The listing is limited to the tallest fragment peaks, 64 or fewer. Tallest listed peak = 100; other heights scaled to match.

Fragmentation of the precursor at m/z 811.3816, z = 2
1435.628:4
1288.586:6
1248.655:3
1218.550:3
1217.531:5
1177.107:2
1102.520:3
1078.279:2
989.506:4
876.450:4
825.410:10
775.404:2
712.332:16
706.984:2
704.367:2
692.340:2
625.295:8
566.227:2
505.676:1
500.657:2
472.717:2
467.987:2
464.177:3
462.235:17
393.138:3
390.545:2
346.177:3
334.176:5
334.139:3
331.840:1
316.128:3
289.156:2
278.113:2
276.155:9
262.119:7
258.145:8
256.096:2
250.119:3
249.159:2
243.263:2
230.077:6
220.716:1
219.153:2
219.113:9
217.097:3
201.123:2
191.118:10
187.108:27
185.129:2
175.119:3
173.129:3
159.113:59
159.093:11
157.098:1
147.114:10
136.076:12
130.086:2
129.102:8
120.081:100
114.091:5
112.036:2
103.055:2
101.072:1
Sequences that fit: {"SVFADNYLSYWEK": 0.99}
Modifications: none
Molecular formula: C77H104N16O23
Calculated mass: 1620.7460 Da
Mass error: +1.6 ppm
Intensity explained: 83%
Bonds covered: 10 of 12
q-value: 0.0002
What each peak is: y1 at 147.11; y2 at 276.16; y3 at 462.24; y4 at 625.30; y5 at 712.33; y6 at 825.41; y8 at 1102.52; y9 at 1217.53; y10 at 1288.59; y11 at 1435.63; b2 at 187.11; b3 at 334.18; y1-H2O at 129.10; y1-NH3 at 130.09; y2-H2O at 258.15; a2 at 159.11; LS-CO internal at 173.13; FA-CO internal at 191.12; LS internal at 201.12; FA internal at 219.11; DN internal at 230.08; NY-CO internal at 250.12; NY internal at 278.11; WE internal at 316.13; FAD internal at 334.14; DNY internal at 393.14; ADNY internal at 464.18; SYWE internal at 566.23; F immonium at 120.08; Y immonium at 136.08; W immonium at 159.09

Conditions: Recorded for this sample: organism: Treponema pedis; material: cell pellet. Proteolysis: trypsin. Instrument = Q Exactive.